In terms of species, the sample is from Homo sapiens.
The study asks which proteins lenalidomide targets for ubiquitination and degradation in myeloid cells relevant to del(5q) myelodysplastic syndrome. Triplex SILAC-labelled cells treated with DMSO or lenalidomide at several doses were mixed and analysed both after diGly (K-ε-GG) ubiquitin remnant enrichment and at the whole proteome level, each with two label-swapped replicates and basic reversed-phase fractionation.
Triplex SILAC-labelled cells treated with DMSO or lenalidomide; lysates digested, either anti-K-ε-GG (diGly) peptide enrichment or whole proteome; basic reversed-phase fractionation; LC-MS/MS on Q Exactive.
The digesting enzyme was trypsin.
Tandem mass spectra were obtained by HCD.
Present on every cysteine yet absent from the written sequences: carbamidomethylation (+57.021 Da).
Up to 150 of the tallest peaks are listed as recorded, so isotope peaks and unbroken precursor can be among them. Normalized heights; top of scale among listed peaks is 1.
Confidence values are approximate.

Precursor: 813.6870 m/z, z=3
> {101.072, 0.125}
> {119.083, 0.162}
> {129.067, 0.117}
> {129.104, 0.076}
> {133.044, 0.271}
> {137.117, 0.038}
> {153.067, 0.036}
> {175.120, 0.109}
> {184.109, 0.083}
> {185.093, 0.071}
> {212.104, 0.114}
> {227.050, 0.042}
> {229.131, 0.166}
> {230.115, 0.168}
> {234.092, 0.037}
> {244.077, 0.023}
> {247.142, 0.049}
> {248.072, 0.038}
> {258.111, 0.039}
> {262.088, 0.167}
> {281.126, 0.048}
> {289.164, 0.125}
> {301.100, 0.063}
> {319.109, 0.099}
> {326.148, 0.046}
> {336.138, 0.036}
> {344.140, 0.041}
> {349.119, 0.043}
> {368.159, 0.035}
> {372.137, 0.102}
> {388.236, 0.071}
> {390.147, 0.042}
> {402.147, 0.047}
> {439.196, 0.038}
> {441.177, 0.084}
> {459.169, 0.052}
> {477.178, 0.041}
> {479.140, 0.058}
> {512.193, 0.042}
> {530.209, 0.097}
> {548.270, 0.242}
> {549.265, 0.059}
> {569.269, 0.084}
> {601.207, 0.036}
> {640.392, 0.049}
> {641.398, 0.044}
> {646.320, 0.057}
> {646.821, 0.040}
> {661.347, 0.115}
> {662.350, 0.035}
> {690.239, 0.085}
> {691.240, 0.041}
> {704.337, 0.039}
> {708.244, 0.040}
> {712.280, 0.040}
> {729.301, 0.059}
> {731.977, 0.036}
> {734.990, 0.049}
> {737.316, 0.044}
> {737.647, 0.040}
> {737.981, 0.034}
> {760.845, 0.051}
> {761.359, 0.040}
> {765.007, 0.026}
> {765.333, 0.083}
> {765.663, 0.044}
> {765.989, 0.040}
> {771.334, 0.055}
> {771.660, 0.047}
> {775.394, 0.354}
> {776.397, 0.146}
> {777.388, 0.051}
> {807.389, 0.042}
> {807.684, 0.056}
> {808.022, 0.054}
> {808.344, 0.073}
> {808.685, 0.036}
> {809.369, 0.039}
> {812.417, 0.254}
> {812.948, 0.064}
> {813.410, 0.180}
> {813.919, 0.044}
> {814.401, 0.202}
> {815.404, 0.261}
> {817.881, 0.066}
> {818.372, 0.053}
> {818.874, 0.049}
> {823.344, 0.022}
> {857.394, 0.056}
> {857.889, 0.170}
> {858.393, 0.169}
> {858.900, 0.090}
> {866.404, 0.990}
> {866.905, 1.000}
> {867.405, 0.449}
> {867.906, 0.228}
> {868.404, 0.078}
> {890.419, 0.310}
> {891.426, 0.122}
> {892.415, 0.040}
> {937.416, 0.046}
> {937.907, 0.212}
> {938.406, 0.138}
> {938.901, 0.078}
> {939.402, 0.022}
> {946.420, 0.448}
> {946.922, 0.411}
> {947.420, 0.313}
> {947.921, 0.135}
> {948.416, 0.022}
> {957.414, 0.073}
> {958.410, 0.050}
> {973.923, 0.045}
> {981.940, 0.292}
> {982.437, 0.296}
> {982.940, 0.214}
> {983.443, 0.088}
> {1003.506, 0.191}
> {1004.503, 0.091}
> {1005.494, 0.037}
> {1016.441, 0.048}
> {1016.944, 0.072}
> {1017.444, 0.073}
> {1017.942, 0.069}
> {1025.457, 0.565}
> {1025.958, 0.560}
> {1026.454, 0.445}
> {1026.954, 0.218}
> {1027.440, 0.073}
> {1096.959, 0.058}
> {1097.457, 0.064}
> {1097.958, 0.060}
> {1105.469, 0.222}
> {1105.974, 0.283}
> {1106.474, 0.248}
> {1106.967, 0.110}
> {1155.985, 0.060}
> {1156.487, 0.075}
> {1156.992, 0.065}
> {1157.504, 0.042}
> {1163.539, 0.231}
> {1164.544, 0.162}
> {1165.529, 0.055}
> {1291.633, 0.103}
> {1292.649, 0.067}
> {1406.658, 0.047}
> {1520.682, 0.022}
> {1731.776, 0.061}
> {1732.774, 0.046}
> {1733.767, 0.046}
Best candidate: GATCSACPNNDKCLDNLCVNR
Conf.: 99%
Formula: C93H155N33O36S4; Precursor error: +8.0 ppm; Matched intensity: 79%; Cleavages seen: 18 of 20; Protein match: Glioma pathogenesis-related protein 1 (GLIPR1, P48060); Position in protein: 189-209; Measured neutral mass: 2438.039 Da; Order taken from the database: G1-A2
Peak labels:
y1 175.120
y2 289.164
y3 388.236
y4 548.270
y5 661.347
y6 775.394
y7 890.419
y8 1003.506
y9 1163.539
y10 1291.633
y10++ 646.320
y11 1406.658
y13++ 817.881
y14++ 866.404
y15++ 946.420
y16++ 981.940
y17++ 1025.457
y18++ 1105.469
y18+++ 737.316
y19++ 1155.985
b2 129.067
b3 230.115
b4 390.147
b5 477.178
b7 708.244
y13-NH3++ 809.369
y14-H2O++ 857.394
y14-NH3++ 857.889
y15-H2O++ 937.416
y15-NH3++ 937.907
y17-H2O++ 1016.441
y17-NH3++ 1016.944
y18-NH3++ 1096.959
b3-H2O 212.104
b4-H2O 372.137
b5-H2O 459.169
b6-H2O 530.209
b7-H2O 690.239
a2 101.072
precursor-H2O+++ 807.684
TC-CO internal 234.092
TC-H2O internal 244.077
CS internal 248.072
TC internal 262.088
CSA-H2O internal 301.100
CSA internal 319.109
PNN internal 326.148
TCS internal 349.119
PNND internal 441.177
CSAC internal 479.140
PNNDK internal 569.269
PNNDKC internal 729.301
imm C(cam) 133.044
y10++ iso1 646.821
y5 iso1 662.350
b7-H2O iso1 691.240
y18+++ iso1 737.647
y18+++ iso2 737.981
y6 iso1 776.397
precursor-H2O+++ iso1 808.022
y14-NH3++ iso1 858.393
y14-NH3++ iso2 858.900
y14++ iso1 866.905
y14++ iso2 867.405
y14++ iso3 867.906
y7 iso1 891.426
y15-NH3++ iso1 938.406
y15-NH3++ iso2 938.901
y15-NH3++ iso3 939.402
y15++ iso1 946.922
y15++ iso2 947.420
y15++ iso3 947.921
y16++ iso1 982.437
y16++ iso2 982.940
y16++ iso3 983.443
y8 iso1 1004.503
y17-NH3++ iso1 1017.444
y17-NH3++ iso2 1017.942
y17++ iso1 1025.958
y17++ iso2 1026.454
y17++ iso3 1026.954
y18-NH3++ iso1 1097.457
y18-NH3++ iso2 1097.958
y18++ iso1 1105.974
y18++ iso2 1106.474
y18++ iso3 1106.967
y19++ iso1 1156.487
y19++ iso2 1156.992
y19++ iso3 1157.504
y9 iso1 1164.544